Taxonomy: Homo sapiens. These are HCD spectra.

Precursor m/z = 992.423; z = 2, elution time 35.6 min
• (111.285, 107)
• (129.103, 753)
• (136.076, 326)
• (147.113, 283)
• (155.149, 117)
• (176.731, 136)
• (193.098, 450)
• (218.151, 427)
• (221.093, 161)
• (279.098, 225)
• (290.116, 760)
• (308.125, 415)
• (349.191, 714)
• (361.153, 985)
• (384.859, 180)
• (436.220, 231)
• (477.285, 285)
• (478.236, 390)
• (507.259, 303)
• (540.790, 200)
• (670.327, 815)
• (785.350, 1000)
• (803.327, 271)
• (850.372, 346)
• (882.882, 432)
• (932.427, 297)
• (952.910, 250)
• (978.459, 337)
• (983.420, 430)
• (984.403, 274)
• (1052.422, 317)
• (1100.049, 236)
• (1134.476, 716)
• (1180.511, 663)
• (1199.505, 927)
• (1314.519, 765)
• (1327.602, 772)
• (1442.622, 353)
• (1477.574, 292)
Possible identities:
- KGYSAYDFSDQEDEMAK, 0.99
Theoretical neutral mass: 1982.8204 Da; Explained intensity: 67%; Bonds covered: 10 of 16; Protein's organism: Homo sapiens; Measured neutral mass: 1982.831 Da; Stretches of unproven order: K1-Y3, S9-D10, Q11-D13, E14-M15
Identified fragments: 147.113 (y1); 218.151 (y2); 478.236 (y4); 850.372 (y7); 1052.422 (y9); 1199.505 (y10); 1314.519 (y11); 1477.574 (y12); 349.191 (b3); 436.220 (b4); 507.259 (b5); 670.327 (b6); 785.350 (b7); 932.427 (b8); 1134.476 (b10); 129.103 (y1-H2O); 983.420 (prec-H2O++); 193.098 (internal GY-CO); 221.093 (internal GY); 279.098 (internal YD); 290.116 (internal GYS-H2O); 308.125 (internal GYS); 136.076 (Imm-Y)